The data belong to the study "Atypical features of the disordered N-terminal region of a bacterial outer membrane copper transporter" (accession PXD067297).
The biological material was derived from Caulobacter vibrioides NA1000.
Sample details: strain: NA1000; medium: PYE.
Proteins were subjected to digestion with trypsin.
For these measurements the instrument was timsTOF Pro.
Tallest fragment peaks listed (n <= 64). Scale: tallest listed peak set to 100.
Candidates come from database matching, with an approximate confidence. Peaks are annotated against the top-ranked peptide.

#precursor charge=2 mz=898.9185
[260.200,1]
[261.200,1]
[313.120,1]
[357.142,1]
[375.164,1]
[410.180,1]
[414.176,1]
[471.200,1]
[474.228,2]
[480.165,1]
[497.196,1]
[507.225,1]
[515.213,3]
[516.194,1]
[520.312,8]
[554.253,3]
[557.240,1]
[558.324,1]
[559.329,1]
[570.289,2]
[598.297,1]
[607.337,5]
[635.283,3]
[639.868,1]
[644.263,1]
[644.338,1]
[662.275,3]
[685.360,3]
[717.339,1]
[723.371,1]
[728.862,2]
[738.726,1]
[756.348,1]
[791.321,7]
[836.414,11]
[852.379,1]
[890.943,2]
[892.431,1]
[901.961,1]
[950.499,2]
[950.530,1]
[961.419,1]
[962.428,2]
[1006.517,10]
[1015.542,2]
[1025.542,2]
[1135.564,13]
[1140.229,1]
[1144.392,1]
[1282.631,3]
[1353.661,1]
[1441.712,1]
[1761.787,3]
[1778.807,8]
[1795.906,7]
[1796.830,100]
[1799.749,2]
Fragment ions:
  260.20 y2
  520.31 y4
  607.34 y5
  836.41 y7
  1006.52 y9
  1135.56 y10
  1282.63 y11
  1353.66 y12
  357.14 b4
  515.21 b6
  662.28 b7
  791.32 b8
  961.42 b10
  497.20 b6-H2O
  644.26 b7-H2O
  1796.83 parent
Suggested sequence: GPDSSAFEGINDSPYLK
Confidence: high, 99%
Mods: none; Elemental formula: C79H117N19O29; Monoisotopic mass: 1795.8265 Da; Source protein: Aerobic-type carbon monoxide dehydrogenase, large subunit CoxL (CCNA_00021, A0A0H3C4A2); Position in protein: 490-506